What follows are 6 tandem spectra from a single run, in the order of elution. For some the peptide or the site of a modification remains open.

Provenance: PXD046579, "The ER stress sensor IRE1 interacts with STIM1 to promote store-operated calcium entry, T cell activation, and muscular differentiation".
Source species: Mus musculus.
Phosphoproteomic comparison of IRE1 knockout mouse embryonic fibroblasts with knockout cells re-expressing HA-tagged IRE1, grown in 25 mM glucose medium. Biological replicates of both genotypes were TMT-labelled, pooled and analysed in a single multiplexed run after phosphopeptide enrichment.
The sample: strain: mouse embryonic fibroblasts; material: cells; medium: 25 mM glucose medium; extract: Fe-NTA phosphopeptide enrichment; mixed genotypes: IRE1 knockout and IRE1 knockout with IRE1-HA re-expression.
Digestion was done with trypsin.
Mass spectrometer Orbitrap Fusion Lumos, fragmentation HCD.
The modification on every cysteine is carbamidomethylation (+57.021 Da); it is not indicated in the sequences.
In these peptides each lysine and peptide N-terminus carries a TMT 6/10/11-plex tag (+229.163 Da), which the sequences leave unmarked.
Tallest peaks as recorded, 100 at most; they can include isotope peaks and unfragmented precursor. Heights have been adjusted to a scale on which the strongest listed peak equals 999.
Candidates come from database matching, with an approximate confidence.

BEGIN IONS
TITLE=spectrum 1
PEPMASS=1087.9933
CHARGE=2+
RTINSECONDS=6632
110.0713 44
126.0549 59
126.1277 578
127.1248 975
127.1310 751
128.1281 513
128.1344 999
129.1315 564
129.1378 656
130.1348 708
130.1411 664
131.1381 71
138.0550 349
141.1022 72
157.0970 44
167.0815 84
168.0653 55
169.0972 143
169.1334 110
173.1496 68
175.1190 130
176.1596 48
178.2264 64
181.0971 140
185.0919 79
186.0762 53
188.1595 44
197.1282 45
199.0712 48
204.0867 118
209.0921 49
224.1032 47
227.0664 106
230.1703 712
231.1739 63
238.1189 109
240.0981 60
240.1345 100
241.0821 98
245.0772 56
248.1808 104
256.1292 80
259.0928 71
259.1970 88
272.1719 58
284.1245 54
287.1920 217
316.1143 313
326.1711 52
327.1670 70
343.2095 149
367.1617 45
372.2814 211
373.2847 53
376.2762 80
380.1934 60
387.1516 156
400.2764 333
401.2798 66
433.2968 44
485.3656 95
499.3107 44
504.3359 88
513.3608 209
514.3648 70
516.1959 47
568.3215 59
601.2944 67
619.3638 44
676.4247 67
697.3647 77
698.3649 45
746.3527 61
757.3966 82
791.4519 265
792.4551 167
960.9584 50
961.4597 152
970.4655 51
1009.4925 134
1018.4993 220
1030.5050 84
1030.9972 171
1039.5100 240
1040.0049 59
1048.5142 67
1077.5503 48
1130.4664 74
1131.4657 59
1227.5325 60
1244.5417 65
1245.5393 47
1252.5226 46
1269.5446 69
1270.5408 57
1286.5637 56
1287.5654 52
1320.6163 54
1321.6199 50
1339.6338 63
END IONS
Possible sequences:
#1 GLLYDS(+79.97)SEEDEERPAR: 60%
#2 GLLYDSS(+79.97)EEDEERPAR: 40%
Localization is not certain.
Marked peaks under the best match:
- y1, 175.1190
- y3, 343.2095
- y4, 499.3107
- y6, 757.3966
- b1, 287.1920
- b2, 400.2764
- b3, 513.3608
- b4, 676.4247
- b5, 791.4519
- y11-H3PO4, 1286.5637
- b10-H3PO4, 1320.6163
- a1, 259.1970
- a2, 372.2814
- a3, 485.3656
- tag ion, 230.1703
- tag reporter, 126.1277
- tag reporter, 127.1248
- tag reporter, 127.1310
- tag reporter, 128.1281
- tag reporter, 128.1344
- tag reporter, 129.1315
- tag reporter, 129.1378
- tag reporter, 130.1348
- tag reporter, 130.1411
- tag reporter, 131.1381
- tag ion M+1, 231.1739
- a2 M+1, 373.2847
- b2 M+1, 401.2798
- b3 M+1, 514.3648
- b5 M+1, 792.4551
- y11-H3PO4 M+1, 1287.5654
- b10-H3PO4 M+1, 1321.6199

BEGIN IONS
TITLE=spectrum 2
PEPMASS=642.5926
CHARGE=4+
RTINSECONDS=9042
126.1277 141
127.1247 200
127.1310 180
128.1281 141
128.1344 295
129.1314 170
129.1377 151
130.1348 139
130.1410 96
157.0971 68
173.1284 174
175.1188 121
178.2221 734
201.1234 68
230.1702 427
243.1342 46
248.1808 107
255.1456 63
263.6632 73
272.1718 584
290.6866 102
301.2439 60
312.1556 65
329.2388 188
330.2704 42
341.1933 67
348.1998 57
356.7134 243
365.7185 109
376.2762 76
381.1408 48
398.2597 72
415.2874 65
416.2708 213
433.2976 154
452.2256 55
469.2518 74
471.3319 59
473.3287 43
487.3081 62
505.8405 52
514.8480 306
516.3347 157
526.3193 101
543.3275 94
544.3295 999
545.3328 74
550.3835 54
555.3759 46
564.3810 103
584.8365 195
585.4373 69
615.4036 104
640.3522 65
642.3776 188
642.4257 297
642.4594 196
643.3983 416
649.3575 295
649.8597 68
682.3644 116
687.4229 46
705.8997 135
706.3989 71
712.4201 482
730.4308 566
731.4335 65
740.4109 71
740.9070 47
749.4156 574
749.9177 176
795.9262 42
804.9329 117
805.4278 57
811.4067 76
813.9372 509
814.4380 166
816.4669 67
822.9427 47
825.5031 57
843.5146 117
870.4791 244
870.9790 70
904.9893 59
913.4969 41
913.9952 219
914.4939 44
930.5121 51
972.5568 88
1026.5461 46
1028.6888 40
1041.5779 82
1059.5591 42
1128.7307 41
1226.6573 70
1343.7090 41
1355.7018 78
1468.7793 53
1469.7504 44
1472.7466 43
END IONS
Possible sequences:
#1 VSQVSLESLEKENVQS(+79.97)PR: 99%
Molecular formula: C101[13C]8H186N27[15N]2O39P
Intensity explained: 65%
Cleavages seen: 8 of 17
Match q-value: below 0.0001
Marked peaks:
- y1, 175.1188
- y2, 272.1718
- b1, 329.2388
- b2, 416.2708
- b3, 544.3295
- b5, 730.4308
- b6, 843.5146
- b7, 972.5568
- y2-NH3, 255.1456
- y3-H3PO4, 341.1933
- y4-H3PO4, 469.2518
- y6-H3PO4, 682.3644
- y7-H3PO4, 811.4067
- y8-H3PO4^2, 584.8365
- y9-H3PO4^2, 649.3575
- y10-H3PO4^2, 705.8997
- y11-H3PO4^2, 749.4156
- y12-H3PO4^2, 813.9372
- y13-H3PO4^2, 870.4791
- y14-H3PO4^2, 913.9952
- b2-H2O, 398.2597
- b3-H2O, 526.3193
- b5-H2O, 712.4201
- b6-H2O, 825.5031
- b8-H2O, 1041.5779
- a1, 301.2439
- a3, 516.3347
- internal-SL-CO, 173.1284
- internal-SL, 201.1234
- internal-LE, 243.1342
- internal-EK, 487.3081
- internal-SLEK, 687.4229
- tag ion, 230.1702
- tag reporter, 126.1277
- tag reporter, 127.1247
- tag reporter, 127.1310
- tag reporter, 128.1281
- tag reporter, 128.1344
- tag reporter, 129.1314
- tag reporter, 129.1377
- tag reporter, 130.1348
- tag reporter, 130.1410
- b3 M+1, 545.3328
- y9-H3PO4^2 M+1, 649.8597
- y10-H3PO4^2 M+1, 706.3989
- b5 M+1, 731.4335
- y11-H3PO4^2 M+1, 749.9177
- y12-H3PO4^2 M+1, 814.4380
- y13-H3PO4^2 M+1, 870.9790
- y14-H3PO4^2 M+1, 914.4939

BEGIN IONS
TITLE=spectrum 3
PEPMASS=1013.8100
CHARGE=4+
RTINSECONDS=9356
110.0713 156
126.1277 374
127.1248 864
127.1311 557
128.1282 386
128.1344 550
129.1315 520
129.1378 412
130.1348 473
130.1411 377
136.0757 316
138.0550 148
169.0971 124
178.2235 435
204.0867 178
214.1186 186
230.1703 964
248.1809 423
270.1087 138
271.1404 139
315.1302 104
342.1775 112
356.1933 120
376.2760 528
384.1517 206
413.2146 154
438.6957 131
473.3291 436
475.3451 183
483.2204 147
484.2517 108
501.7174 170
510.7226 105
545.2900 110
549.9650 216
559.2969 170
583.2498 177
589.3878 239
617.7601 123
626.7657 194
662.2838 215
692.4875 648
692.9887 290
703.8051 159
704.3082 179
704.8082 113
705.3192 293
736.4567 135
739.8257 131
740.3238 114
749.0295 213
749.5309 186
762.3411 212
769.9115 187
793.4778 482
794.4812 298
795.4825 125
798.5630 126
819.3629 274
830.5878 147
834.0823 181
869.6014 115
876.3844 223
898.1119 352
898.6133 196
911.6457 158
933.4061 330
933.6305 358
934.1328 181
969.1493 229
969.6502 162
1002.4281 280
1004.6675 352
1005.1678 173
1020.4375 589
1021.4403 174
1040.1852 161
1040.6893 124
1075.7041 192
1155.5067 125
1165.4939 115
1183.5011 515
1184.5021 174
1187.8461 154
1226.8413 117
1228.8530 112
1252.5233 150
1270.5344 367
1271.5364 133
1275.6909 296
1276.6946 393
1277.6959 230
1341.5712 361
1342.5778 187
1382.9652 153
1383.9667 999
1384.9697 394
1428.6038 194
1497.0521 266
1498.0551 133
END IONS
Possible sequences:
#1 SGGGGCGGGGSYSASSSSAAAAAAAAGAAVLPVKKPK: 99%
Molecular formula: C162[13C]16H295N45[15N]4O55S
Intensity explained: 70%
Cleavages seen: 26 of 36
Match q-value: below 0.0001
Marked peaks:
- y1, 376.2760
- y2, 473.3291
- y3, 830.5878
- y4, 1187.8461
- y6, 1383.9667
- y6^2, 692.4875
- y7, 1497.0521
- y7^2, 749.0295
- y8^2, 798.5630
- y9^2, 834.0823
- y10^2, 869.6014
- y11^2, 898.1119
- y12^2, 933.6305
- y13^2, 969.1493
- y14^2, 1004.6675
- y15^2, 1040.1852
- y16^2, 1075.7041
- b5, 545.2900
- b6, 705.3192
- b7, 762.3411
- b8, 819.3629
- b9, 876.3844
- b10, 933.4061
- b11, 1020.4375
- b12, 1183.5011
- b13, 1270.5344
- b14, 1341.5712
- b15, 1428.6038
- b11-H2O, 1002.4281
- b12-H2O, 1165.4939
- b13-H2O, 1252.5233
- a12, 1155.5067
- internal-AAA, 214.1186
- internal-AAAG, 271.1404
- internal-PVKK, 911.6457
- imm(Y), 136.0757
- tag ion, 230.1703
- tag reporter, 126.1277
- tag reporter, 127.1248
- tag reporter, 127.1311
- tag reporter, 128.1282
- tag reporter, 128.1344
- tag reporter, 129.1315
- tag reporter, 129.1378
- tag reporter, 130.1348
- tag reporter, 130.1411
- y6^2 M+1, 692.9887
- y7^2 M+1, 749.5309
- y11^2 M+1, 898.6133
- y12^2 M+1, 934.1328
- y13^2 M+1, 969.6502
- y14^2 M+1, 1005.1678
- b11 M+1, 1021.4403
- y15^2 M+1, 1040.6893
- b12 M+1, 1184.5021
- b13 M+1, 1271.5364
- b14 M+1, 1342.5778
- y6 M+1, 1384.9697
- y7 M+1, 1498.0551

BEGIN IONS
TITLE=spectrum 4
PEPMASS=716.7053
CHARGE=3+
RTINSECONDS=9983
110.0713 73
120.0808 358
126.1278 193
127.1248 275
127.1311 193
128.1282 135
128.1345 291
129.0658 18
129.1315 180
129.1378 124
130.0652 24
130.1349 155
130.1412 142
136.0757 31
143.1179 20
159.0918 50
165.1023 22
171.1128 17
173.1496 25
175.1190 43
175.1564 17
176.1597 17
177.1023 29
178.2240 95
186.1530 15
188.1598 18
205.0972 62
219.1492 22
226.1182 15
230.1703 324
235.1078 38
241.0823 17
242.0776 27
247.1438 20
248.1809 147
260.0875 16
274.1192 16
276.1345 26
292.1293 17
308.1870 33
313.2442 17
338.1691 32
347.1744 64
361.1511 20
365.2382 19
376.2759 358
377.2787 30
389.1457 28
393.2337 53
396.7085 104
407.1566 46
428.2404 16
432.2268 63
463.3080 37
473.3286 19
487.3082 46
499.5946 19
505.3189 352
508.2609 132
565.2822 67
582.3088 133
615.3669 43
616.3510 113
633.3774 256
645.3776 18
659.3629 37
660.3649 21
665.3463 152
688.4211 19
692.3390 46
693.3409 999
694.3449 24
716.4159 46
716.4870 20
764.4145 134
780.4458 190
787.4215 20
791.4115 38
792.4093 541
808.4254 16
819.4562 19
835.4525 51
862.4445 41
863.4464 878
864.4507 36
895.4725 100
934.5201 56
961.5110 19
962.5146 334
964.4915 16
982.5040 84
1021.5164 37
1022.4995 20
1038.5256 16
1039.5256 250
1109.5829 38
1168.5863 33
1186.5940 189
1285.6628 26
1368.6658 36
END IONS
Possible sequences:
#1 YDGQVAVFGSDFQEK: 99%
Molecular formula: C92[13C]8H148N20[15N]2O30
Intensity explained: 84%
Cleavages seen: 14 of 14
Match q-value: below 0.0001
Marked peaks:
- y1, 376.2759
- y2, 505.3189
- y3, 633.3774
- y4, 780.4458
- y5, 895.4725
- y6, 982.5040
- y7, 1039.5256
- y8, 1186.5940
- y9, 1285.6628
- b1, 393.2337
- b2, 508.2609
- b3, 565.2822
- b4, 693.3409
- b5, 792.4093
- b6, 863.4464
- b7, 962.5146
- b8, 1109.5829
- b11, 1368.6658
- y2-H2O, 487.3082
- y3-H2O, 615.3669
- y3-NH3, 616.3510
- y3-H2O^2, 308.1870
- y6-H2O, 964.4915
- y7-H2O, 1021.5164
- y7-NH3, 1022.4995
- y8-H2O, 1168.5863
- a1, 365.2382
- a4, 665.3463
- a5, 764.4145
- a6, 835.4525
- a7, 934.5201
- internal-VA-CO, 143.1179
- internal-VA, 171.1128
- internal-FG-CO, 177.1023
- internal-FG, 205.0972
- internal-VF-CO, 219.1492
- internal-GSD-H2O, 242.0776
- internal-VF, 247.1438
- internal-GSD, 260.0875
- internal-FGS-H2O, 274.1192
- internal-FQ, 276.1345
- internal-FGS, 292.1293
- internal-FGSD, 407.1566
- imm(F), 120.0808
- imm(Y), 136.0757
- tag ion, 230.1703
- tag reporter, 126.1278
- tag reporter, 127.1248
- tag reporter, 127.1311
- tag reporter, 128.1282
- tag reporter, 128.1345
- tag reporter, 129.1315
- tag reporter, 129.1378
- tag reporter, 130.1349
- tag reporter, 130.1412
- y1 M+1, 377.2787
- b4 M+1, 694.3449
- b6 M+1, 864.4507

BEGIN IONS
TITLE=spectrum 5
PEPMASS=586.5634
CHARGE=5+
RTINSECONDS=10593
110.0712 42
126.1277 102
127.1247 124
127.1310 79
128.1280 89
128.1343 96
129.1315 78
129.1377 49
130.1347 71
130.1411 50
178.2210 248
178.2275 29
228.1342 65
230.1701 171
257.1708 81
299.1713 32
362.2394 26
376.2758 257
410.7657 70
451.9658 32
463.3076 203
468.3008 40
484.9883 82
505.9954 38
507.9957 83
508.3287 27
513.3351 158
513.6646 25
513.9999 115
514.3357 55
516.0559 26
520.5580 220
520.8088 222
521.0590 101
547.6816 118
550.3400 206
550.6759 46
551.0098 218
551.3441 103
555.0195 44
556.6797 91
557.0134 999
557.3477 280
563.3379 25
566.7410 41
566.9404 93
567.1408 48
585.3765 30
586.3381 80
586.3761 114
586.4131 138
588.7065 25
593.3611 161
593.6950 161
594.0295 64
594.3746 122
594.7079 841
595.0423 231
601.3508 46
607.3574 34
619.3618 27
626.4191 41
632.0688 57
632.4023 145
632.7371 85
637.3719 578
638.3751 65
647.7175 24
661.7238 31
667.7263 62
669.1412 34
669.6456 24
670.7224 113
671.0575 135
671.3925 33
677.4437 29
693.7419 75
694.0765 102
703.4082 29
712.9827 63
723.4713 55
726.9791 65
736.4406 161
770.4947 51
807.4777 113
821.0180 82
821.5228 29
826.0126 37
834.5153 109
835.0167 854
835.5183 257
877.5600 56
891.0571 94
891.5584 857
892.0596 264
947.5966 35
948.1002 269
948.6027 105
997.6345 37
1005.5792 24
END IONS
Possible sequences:
#1 KKPAGPSVSELIVQAVSSSK: 99%
Molecular formula: C120[13C]16H234N28[15N]4O37
Intensity explained: 65%
Cleavages seen: 13 of 19
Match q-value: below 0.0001
Marked peaks:
- y1, 376.2758
- y2, 463.3076
- y3, 550.3400
- y4, 637.3719
- y5, 736.4406
- y6, 807.4777
- b7^2, 677.4437
- b7^3, 451.9658
- b8^2, 726.9791
- b8^3, 484.9883
- b9^2, 770.4947
- b9^3, 513.9999
- b10^2, 835.0167
- b10^3, 557.0134
- b11^2, 891.5584
- b11^3, 594.7079
- b12^2, 948.1002
- b12^3, 632.4023
- b13^2, 997.6345
- y4-H2O, 619.3618
- b10-H2O^2, 826.0126
- internal-VQ, 228.1342
- internal-VQA, 299.1713
- tag ion, 230.1701
- tag reporter, 126.1277
- tag reporter, 127.1247
- tag reporter, 127.1310
- tag reporter, 128.1280
- tag reporter, 128.1343
- tag reporter, 129.1315
- tag reporter, 129.1377
- tag reporter, 130.1347
- tag reporter, 130.1411
- b9^3 M+1, 514.3357
- y3 M+1, 551.3441
- b10^3 M+1, 557.3477
- b11^3 M+1, 595.0423
- b12^3 M+1, 632.7371
- y4 M+1, 638.3751
- b10^2 M+1, 835.5183
- b11^2 M+1, 892.0596
- b12^2 M+1, 948.6027

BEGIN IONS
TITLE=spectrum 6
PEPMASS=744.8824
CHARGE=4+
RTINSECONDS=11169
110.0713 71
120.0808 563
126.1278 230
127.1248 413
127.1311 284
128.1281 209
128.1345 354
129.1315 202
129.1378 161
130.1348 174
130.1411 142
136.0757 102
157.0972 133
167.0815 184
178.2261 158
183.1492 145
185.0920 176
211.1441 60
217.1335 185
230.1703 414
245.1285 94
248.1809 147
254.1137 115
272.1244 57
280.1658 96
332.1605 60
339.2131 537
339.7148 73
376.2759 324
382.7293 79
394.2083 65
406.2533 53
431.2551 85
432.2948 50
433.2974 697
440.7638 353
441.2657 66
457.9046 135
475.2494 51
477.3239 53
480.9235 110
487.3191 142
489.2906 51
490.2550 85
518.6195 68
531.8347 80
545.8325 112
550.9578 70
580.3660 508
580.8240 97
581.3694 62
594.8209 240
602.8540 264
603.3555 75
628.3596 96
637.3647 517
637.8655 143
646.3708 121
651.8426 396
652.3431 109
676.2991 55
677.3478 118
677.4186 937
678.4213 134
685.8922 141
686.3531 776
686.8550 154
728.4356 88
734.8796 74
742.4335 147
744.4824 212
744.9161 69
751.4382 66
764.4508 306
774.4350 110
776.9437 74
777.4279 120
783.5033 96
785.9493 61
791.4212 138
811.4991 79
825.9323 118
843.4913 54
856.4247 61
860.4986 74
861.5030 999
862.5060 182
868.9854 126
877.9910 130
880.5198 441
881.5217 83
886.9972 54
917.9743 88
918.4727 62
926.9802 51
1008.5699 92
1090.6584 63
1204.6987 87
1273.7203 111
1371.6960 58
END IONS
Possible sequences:
#1 TRPGAVS(+79.97)PLNS(+79.97)PLSTTFPSPFGK: 98%
Molecular formula: C123[13C]8H210N30[15N]2O42P2
Intensity explained: 74%
Cleavages seen: 11 of 22
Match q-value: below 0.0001
Marked peaks:
- y1, 376.2759
- y2, 433.2974
- y3, 580.3660
- y4, 677.4186
- y4^2, 339.2131
- y5, 764.4508
- y5^2, 382.7293
- y6, 861.5030
- y6^2, 431.2551
- y7, 1008.5699
- b2, 487.3191
- b6, 811.4991
- b6^2, 406.2533
- b9^2, 594.8209
- b10^2, 651.8426
- y6-H2O, 843.4913
- b7-H3PO4, 880.5198
- b7-H3PO4^2, 440.7638
- b8-H3PO4^2, 489.2906
- b9-H3PO4, 1090.6584
- b9-H3PO4^2, 545.8325
- b10-H3PO4, 1204.6987
- b10-H3PO4^2, 602.8540
- b11-H3PO4, 1371.6960
- b11-H3PO4^2, 686.3531
- b12-H3PO4^2, 734.8796
- b13-H3PO4^2, 791.4212
- a6, 783.5033
- internal-PS-CO, 157.0972
- internal-PS-H2O, 167.0815
- internal-PL-CO, 183.1492
- internal-PS, 185.0920
- internal-PL, 211.1441
- internal-FP-CO, 217.1335
- internal-FP, 245.1285
- internal-FPS, 332.1605
- imm(F), 120.0808
- tag ion, 230.1703
- tag reporter, 126.1278
- tag reporter, 127.1248
- tag reporter, 127.1311
- tag reporter, 128.1281
- tag reporter, 128.1345
- tag reporter, 129.1315
- tag reporter, 129.1378
- tag reporter, 130.1348
- tag reporter, 130.1411
- y4^2 M+1, 339.7148
- b7-H3PO4^2 M+1, 441.2657
- y3 M+1, 581.3694
- b10-H3PO4^2 M+1, 603.3555
- b10^2 M+1, 652.3431
- y4 M+1, 678.4213
- b11-H3PO4^2 M+1, 686.8550
- y6 M+1, 862.5060
- b7-H3PO4 M+1, 881.5217